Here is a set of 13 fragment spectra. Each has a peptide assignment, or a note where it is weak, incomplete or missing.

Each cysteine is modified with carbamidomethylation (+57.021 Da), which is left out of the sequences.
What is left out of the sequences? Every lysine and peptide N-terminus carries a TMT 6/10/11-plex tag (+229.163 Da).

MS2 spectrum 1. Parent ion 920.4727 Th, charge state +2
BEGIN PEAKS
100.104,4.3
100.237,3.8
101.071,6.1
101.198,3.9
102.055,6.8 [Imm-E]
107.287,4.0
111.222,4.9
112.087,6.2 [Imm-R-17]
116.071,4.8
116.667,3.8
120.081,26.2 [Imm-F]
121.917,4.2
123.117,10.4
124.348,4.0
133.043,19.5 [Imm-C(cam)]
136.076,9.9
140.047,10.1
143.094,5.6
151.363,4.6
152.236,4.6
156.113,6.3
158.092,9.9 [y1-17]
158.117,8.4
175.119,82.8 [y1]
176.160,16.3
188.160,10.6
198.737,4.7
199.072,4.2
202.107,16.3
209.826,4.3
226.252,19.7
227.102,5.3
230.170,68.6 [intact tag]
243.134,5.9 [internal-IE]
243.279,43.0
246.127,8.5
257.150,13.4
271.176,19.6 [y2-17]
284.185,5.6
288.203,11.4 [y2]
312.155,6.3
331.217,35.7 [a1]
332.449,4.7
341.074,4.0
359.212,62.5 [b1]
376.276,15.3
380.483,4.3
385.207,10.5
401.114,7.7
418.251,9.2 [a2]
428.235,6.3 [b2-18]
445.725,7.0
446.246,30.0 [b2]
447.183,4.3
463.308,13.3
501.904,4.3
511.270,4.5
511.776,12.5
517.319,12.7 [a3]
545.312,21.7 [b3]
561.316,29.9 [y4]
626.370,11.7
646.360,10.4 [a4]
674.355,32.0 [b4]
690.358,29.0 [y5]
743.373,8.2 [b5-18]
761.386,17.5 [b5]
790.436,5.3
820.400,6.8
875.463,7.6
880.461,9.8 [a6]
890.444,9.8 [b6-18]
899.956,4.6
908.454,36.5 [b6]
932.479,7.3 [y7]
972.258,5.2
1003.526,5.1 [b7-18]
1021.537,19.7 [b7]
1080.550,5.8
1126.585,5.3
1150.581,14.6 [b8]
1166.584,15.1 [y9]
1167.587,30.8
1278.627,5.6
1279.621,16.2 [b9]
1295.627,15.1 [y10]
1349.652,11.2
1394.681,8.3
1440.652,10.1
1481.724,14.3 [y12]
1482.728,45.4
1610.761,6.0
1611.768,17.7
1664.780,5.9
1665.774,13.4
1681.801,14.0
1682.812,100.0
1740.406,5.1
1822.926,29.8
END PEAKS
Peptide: ESVESFIEECIIR
Posterior probability: 99%
Error: +1.2 ppm
Share of listed intensity explained: 51%
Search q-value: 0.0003
Precursor neutral mass: 1838.931 Da
Stretches of unproven order: C10-I11

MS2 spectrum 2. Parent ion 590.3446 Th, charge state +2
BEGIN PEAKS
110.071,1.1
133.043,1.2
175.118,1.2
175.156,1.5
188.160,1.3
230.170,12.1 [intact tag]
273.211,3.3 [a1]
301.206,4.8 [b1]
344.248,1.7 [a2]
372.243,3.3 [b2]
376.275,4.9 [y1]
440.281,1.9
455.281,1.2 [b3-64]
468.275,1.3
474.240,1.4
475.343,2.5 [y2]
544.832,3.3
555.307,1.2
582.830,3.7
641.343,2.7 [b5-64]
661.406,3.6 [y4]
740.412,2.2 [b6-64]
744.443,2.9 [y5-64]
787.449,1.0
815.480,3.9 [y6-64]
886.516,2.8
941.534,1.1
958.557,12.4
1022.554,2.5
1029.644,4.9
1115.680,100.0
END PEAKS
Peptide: AAM(+15.99)GEVK
Posterior probability: 90%
Error: +1.0 ppm
Share of listed intensity explained: 25%
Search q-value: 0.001
Precursor neutral mass: 1178.675 Da
Stretches of unproven order: G4-E5

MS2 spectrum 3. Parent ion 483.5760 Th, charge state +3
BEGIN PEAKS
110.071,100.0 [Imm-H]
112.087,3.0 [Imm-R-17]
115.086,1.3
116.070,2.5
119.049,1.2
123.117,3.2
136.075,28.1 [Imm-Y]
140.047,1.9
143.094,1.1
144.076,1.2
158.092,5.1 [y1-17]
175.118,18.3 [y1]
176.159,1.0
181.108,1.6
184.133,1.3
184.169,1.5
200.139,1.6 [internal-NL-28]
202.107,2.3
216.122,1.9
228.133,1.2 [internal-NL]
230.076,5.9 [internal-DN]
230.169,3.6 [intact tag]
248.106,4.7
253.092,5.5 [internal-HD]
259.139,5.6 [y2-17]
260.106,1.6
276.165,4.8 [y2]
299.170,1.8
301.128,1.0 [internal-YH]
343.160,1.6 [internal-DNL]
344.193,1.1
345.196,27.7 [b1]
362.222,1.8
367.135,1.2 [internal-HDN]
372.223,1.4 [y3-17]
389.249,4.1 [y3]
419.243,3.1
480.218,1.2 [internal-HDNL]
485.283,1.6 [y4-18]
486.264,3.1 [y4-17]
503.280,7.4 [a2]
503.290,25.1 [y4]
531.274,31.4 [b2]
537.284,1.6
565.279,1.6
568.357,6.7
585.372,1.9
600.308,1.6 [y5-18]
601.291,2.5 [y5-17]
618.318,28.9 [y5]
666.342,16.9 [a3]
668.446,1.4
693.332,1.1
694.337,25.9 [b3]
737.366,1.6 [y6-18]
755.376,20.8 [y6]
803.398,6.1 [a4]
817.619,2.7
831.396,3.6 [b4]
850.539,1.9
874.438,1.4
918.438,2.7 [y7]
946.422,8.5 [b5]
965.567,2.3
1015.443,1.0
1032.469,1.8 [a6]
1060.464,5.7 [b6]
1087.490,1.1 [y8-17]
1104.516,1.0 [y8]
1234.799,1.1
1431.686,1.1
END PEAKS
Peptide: DWYHDNLTR
Posterior probability: 99%
Error: +1.0 ppm
Share of listed intensity explained: 87%
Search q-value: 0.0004
Precursor neutral mass: 1447.706 Da
Stretches of unproven order: none

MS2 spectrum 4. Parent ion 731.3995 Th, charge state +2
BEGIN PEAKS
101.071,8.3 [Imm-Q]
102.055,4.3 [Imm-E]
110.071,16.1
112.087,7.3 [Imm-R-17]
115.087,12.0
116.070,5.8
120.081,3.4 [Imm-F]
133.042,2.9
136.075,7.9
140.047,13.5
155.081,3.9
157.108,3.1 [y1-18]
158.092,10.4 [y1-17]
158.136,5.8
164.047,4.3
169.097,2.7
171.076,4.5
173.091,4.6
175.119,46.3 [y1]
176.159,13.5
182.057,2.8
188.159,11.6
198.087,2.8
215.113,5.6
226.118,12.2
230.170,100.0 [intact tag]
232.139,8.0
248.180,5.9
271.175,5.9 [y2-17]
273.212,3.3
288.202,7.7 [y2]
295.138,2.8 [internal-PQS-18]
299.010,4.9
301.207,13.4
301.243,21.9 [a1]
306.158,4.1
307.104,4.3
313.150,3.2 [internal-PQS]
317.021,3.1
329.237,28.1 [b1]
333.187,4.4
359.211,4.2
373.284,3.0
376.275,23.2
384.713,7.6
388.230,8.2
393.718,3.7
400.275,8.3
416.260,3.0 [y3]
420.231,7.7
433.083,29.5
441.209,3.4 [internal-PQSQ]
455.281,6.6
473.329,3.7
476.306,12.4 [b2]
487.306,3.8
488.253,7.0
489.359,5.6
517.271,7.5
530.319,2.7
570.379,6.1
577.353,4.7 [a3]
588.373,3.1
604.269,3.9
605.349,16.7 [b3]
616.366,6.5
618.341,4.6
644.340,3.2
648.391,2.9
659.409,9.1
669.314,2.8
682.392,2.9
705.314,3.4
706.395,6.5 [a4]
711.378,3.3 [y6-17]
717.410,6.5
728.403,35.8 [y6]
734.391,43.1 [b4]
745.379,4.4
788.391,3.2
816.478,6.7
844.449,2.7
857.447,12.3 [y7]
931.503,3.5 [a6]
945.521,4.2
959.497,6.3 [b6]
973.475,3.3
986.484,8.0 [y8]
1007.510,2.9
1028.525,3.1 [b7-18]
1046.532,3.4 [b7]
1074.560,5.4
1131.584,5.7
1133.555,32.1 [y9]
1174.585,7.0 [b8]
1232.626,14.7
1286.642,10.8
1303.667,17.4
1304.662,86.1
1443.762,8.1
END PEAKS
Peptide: VFEEPQSQIR
Posterior probability: 99%
Error: +1.2 ppm
Share of listed intensity explained: 46%
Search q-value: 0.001
Precursor neutral mass: 1460.784 Da
Stretches of unproven order: P5-Q6

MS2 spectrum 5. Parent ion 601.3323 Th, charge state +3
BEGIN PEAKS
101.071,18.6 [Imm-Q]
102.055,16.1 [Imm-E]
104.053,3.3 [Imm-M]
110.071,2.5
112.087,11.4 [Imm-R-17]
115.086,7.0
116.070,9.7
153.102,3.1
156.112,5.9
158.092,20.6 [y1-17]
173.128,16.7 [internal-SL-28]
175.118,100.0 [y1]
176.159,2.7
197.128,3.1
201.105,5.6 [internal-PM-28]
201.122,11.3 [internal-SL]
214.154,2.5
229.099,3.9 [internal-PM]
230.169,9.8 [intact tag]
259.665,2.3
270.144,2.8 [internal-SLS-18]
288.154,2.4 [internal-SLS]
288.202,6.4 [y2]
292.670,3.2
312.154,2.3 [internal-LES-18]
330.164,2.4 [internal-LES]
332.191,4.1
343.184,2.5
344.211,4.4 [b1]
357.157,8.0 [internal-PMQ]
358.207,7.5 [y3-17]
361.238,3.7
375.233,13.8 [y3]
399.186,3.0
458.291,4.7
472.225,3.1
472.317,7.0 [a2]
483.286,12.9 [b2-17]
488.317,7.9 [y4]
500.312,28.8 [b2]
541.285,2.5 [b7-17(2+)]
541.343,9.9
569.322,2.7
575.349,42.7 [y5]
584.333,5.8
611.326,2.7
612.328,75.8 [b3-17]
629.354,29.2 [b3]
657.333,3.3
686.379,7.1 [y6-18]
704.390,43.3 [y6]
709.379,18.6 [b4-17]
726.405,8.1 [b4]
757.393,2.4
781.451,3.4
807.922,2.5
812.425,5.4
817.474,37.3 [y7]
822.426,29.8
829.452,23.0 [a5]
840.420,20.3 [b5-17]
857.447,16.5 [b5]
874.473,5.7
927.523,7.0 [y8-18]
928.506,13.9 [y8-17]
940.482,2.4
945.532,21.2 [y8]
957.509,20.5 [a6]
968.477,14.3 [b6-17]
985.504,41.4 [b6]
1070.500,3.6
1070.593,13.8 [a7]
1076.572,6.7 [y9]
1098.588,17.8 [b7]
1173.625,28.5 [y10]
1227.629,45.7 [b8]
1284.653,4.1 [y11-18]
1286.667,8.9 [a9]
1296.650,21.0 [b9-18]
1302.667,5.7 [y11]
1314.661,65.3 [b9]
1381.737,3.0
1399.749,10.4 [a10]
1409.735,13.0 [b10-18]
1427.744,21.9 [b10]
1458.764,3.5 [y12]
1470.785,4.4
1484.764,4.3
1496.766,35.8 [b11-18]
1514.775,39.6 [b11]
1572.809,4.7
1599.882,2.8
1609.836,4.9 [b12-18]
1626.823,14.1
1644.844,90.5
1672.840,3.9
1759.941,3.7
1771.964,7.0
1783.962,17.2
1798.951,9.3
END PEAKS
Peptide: NREPMQLESLSIR
Posterior probability: 99%
Error: +1.8 ppm
Share of listed intensity explained: 78%
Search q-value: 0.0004
Precursor neutral mass: 1800.975 Da
Stretches of unproven order: none

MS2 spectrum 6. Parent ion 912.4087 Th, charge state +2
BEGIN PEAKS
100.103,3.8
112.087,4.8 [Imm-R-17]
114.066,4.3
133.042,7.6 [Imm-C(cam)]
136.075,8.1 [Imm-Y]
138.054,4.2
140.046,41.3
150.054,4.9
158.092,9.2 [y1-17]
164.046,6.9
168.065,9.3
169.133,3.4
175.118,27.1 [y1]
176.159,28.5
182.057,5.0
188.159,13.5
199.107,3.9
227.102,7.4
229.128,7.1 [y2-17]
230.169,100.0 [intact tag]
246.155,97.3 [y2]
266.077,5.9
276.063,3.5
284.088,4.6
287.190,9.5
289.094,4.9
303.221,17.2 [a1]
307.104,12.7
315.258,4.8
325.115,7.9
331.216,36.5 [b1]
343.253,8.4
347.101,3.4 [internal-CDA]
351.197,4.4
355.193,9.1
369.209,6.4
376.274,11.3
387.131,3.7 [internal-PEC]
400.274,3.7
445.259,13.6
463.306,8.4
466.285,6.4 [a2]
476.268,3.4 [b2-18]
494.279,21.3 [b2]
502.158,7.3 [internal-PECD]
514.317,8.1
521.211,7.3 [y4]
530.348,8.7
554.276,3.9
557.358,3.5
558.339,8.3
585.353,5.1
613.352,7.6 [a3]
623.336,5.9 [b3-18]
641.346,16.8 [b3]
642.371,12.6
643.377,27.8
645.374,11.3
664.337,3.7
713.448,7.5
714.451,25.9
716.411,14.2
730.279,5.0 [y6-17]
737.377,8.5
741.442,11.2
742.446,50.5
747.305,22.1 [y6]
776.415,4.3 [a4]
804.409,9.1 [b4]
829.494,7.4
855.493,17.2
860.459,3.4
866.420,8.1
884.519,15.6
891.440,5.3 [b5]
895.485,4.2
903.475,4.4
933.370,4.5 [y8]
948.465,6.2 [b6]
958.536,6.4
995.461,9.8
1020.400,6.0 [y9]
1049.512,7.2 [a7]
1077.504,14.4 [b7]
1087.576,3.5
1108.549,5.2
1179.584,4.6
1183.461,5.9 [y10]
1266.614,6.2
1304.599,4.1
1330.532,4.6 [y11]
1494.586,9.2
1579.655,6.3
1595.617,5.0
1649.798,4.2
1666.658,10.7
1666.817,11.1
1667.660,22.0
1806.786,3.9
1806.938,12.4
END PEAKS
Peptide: TYFYSGEPECDAR
Posterior probability: 99%
Error: -0.4 ppm
Share of listed intensity explained: 43%
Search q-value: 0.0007
Precursor neutral mass: 1822.803 Da
Stretches of unproven order: P8-E9, C10-D11

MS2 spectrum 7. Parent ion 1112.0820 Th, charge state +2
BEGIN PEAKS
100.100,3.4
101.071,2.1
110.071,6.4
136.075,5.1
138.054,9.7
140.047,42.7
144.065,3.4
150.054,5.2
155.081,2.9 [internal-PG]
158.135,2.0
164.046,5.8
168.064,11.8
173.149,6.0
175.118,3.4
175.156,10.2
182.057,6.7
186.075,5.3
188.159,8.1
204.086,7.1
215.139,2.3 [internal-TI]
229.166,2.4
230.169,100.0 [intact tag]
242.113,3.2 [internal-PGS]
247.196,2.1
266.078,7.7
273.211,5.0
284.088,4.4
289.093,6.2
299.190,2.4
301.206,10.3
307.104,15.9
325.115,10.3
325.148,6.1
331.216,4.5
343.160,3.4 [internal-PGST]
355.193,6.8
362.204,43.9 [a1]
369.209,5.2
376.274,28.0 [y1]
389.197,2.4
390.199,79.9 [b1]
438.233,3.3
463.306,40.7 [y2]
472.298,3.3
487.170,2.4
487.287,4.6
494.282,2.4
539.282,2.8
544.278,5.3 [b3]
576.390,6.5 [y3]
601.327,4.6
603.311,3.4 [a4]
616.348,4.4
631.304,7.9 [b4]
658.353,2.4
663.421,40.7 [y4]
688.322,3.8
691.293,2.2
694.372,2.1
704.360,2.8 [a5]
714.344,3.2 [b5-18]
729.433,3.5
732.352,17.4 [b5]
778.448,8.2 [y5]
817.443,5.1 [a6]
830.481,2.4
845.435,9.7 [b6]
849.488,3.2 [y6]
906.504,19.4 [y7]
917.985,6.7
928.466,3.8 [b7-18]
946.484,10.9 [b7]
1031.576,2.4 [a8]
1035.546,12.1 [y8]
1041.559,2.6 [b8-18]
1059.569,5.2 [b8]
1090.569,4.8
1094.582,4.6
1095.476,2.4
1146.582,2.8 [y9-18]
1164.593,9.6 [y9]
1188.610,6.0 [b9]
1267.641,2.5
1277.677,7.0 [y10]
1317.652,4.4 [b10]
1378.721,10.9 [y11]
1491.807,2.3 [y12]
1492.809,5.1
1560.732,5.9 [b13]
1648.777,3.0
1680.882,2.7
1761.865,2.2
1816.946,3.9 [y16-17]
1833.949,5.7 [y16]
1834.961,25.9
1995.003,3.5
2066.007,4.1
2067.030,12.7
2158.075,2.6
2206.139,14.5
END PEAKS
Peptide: CPGSTITLEEGADSISK
Posterior probability: 99%
Error: -0.5 ppm
Share of listed intensity explained: 59%
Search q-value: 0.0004
Precursor neutral mass: 2222.149 Da
Stretches of unproven order: P2-G3

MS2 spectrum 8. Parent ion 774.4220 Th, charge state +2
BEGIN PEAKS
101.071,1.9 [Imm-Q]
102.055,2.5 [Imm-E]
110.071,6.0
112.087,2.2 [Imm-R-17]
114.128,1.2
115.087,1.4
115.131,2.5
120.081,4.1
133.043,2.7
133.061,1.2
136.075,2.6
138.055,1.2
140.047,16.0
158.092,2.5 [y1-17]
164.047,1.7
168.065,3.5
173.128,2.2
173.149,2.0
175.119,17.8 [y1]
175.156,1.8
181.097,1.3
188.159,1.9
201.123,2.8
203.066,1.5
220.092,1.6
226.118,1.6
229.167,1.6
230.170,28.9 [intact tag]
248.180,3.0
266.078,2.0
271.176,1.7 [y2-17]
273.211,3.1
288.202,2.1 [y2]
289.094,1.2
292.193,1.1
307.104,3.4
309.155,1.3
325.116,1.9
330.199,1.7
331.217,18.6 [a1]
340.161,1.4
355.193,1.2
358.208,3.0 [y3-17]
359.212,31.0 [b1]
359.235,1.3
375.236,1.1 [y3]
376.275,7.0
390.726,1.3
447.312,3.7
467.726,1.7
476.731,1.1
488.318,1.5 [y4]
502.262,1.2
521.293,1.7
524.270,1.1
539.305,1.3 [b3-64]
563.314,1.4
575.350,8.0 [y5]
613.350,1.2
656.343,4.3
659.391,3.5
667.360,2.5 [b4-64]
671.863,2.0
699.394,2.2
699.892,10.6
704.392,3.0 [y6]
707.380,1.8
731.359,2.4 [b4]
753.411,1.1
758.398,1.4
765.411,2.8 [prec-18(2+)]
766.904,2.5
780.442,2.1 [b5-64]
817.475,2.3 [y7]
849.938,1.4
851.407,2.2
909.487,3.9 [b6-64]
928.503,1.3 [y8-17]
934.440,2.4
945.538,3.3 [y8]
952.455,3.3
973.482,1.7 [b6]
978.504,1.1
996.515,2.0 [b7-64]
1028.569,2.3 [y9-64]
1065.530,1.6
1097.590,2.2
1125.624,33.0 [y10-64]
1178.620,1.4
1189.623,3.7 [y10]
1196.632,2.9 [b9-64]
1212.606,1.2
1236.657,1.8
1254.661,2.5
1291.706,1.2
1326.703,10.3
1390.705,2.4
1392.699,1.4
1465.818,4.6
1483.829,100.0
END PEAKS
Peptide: EPM(+15.99)QLESLSIR
Posterior probability: 99%
Error: +4.3 ppm
Share of listed intensity explained: 41%
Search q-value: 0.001
Precursor neutral mass: 1546.829 Da
Stretches of unproven order: P2-M3

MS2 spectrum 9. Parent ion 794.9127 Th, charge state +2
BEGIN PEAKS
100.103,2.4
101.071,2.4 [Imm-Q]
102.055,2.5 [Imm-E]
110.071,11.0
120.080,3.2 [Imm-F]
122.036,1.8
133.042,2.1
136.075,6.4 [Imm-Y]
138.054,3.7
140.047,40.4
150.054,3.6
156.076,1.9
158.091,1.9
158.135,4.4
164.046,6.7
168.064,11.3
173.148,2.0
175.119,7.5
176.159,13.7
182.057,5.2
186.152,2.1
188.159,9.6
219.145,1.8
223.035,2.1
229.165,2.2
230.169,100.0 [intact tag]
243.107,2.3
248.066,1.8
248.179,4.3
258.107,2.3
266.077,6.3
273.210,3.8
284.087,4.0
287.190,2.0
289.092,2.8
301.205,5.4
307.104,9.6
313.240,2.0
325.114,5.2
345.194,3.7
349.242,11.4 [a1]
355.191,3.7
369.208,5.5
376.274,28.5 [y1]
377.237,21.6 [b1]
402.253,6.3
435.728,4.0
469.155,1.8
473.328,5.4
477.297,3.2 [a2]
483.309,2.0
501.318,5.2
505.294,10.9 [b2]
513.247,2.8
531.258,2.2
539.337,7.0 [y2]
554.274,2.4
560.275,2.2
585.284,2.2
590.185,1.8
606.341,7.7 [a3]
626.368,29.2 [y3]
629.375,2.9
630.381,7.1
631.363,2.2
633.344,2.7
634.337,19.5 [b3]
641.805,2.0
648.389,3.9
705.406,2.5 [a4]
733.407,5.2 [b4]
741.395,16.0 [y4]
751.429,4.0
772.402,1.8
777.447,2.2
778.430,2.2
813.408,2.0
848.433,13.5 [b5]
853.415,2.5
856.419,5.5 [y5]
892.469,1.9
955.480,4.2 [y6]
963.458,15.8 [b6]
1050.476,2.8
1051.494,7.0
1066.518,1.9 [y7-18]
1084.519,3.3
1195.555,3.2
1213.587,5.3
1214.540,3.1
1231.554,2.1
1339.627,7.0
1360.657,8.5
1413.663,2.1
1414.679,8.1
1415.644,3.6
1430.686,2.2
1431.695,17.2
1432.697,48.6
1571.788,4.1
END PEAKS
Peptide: FQEVDDSYK
Posterior probability: 99%
Error: -4.9 ppm
Share of listed intensity explained: 44%
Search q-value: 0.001
Precursor neutral mass: 1587.811 Da
Stretches of unproven order: none

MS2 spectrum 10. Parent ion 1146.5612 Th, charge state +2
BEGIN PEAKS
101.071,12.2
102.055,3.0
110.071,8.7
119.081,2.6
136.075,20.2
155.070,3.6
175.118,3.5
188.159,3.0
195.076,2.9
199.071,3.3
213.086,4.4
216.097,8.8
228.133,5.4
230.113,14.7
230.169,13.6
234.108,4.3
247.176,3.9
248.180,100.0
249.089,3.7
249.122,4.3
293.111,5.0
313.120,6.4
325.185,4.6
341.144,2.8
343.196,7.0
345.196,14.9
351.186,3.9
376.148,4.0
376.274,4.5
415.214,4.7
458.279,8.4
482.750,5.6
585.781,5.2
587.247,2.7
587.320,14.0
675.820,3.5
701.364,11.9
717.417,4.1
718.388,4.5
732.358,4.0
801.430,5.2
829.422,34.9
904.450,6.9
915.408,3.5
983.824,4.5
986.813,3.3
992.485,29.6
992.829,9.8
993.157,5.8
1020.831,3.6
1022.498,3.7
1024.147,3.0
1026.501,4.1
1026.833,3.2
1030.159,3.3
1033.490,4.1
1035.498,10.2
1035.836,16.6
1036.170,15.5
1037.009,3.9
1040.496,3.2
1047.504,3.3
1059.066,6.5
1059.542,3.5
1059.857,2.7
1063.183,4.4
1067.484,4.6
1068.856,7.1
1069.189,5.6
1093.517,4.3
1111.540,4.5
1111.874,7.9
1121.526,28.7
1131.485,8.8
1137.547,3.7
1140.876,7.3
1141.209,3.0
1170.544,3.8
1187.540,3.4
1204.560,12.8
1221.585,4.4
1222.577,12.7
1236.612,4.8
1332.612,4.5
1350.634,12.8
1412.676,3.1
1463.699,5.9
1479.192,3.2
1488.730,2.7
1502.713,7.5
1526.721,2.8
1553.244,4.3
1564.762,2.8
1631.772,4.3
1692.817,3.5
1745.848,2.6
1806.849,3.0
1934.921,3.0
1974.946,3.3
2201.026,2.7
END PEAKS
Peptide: no reliable match
Precursor neutral mass: 2291.108 Da

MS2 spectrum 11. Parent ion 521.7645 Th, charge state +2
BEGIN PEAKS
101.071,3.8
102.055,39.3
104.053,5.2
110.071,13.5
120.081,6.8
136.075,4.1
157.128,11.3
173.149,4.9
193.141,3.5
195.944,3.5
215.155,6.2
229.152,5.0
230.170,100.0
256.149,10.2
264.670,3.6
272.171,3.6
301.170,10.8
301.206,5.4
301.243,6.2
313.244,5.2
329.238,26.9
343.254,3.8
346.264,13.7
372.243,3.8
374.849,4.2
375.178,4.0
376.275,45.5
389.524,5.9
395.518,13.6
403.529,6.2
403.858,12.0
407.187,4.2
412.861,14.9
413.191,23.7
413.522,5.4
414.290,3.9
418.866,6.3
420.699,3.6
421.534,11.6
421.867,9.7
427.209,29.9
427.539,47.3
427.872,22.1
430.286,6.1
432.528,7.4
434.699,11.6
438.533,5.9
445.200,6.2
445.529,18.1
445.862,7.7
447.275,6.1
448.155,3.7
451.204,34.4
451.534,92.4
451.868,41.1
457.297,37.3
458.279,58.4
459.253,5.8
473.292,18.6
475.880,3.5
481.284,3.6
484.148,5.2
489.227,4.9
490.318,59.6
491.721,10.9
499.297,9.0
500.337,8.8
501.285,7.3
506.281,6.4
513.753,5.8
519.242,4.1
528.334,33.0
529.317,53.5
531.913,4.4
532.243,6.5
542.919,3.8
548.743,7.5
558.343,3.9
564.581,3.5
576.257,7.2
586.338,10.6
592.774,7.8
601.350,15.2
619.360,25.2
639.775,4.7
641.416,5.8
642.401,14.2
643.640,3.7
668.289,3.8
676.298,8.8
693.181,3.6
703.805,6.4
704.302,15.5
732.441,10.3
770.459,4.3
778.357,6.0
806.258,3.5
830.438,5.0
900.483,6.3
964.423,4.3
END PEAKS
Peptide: no peptide assigned
Precursor neutral mass: 1041.514 Da

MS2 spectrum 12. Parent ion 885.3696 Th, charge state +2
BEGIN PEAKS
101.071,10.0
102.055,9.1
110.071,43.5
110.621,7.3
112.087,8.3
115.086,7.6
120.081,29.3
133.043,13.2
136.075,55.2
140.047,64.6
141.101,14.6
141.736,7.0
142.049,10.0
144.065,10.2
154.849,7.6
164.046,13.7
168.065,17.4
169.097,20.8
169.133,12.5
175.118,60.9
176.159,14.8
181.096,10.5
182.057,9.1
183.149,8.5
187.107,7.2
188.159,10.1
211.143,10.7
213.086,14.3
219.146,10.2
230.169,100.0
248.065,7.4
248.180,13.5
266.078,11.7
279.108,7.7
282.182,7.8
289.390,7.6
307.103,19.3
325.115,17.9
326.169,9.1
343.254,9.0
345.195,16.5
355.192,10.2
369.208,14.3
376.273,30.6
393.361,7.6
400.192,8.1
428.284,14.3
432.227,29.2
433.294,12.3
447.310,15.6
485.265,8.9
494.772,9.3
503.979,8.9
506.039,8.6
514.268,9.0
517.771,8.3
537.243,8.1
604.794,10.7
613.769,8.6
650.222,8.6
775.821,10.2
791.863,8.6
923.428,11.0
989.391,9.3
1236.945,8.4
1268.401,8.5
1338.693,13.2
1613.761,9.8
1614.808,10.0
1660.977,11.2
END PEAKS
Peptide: no confident match
Precursor neutral mass: 1768.725 Da

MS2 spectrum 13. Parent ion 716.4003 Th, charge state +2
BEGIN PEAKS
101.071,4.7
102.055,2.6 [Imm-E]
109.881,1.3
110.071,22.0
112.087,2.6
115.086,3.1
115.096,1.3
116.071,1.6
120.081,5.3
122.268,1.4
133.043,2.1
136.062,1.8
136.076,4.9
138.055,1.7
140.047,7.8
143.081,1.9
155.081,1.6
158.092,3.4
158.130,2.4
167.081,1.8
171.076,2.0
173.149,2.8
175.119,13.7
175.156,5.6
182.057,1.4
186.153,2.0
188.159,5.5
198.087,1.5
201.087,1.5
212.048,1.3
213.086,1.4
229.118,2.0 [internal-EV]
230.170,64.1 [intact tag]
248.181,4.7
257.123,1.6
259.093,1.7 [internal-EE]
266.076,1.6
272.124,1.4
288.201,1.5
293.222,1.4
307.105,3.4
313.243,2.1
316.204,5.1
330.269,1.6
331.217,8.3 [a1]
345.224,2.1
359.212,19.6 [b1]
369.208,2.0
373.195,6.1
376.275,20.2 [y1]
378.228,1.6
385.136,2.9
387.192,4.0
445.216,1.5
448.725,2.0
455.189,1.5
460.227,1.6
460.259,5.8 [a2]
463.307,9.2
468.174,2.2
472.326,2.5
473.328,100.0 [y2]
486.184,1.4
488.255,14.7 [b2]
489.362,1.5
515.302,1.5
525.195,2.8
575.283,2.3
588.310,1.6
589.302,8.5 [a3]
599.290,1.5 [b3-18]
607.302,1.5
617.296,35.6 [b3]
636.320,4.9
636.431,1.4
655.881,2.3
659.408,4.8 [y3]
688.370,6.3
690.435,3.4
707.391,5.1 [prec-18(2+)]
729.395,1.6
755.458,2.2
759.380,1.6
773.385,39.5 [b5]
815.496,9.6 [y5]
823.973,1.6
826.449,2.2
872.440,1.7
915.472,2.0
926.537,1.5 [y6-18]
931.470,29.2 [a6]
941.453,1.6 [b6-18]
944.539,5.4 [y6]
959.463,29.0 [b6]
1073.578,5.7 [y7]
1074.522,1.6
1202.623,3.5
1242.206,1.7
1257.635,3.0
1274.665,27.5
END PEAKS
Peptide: EEEVGWPK
Posterior probability: 85%
Error: +3.4 ppm
Share of listed intensity explained: 62%
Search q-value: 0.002
Precursor neutral mass: 1430.786 Da
Stretches of unproven order: V4-G5

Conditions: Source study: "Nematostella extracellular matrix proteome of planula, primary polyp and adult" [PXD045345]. Material from Nematostella vectensis was analysed. The proteins underwent trypsin digestion. Instrument: Q Exactive.